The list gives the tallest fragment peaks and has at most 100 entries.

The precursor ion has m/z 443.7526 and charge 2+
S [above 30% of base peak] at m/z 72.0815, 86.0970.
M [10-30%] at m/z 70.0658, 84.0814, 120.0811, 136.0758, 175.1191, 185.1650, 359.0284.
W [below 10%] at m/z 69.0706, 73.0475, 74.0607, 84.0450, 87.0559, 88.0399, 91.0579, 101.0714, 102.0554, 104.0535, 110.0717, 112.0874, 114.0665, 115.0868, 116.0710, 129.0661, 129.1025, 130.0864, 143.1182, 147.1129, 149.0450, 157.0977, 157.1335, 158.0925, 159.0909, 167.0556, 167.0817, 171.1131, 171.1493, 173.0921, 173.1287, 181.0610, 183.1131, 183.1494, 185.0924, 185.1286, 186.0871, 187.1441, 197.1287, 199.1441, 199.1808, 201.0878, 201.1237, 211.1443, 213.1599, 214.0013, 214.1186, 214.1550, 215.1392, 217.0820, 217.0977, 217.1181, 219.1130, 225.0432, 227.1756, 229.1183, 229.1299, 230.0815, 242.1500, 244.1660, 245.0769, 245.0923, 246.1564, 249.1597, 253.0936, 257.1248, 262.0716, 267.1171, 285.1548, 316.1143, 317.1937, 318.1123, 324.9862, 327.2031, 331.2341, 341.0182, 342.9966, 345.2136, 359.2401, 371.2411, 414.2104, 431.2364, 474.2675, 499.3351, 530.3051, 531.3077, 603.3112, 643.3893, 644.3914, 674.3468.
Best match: LVAEN[+0.9840]IAR
Conf.: 85%
Chemical formula: C38H67N11O13
Calculated mass: 885.4920 Da
Precursor mass error: -1.5 ppm
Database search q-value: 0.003
Taxon: Staphylococcus aureus
Measured neutral mass: 885.491 Da
Assigned peaks:
- 72.08: immonium V
- 84.05: immonium E-H2O
- 86.10: immonium L/I
- 102.06: immonium E
- 112.09: immonium R-NH3
- 158.09: y1-NH3
- 175.12: y1
- 185.17: a2
- 213.16: b2
- 229.13: y2-NH3
- 246.16: y2
- 316.11: internal AEN[+0.9840]
- 359.24: y3
- 474.27: y4
- 603.31: y5
- 674.35: y6

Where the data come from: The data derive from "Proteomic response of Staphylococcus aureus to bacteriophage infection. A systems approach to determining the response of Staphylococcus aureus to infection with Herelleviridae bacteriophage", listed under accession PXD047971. The specimen is from Staphylococcus aureus. Cells were lysed with lysostaphin and deoxycholate, reduced with TCEP, alkylated with chloroacetamide, precipitated with chloroform-methanol, digested with trypsin and desalted on C18. Analysis was by nanoLC reversed-phase C18 on a Q Exactive HF-X with nano-ESI. Experimental condition: strain: SA191REV (sequence type 239); material: cells; medium: LB. The enzyme used for digestion was trypsin.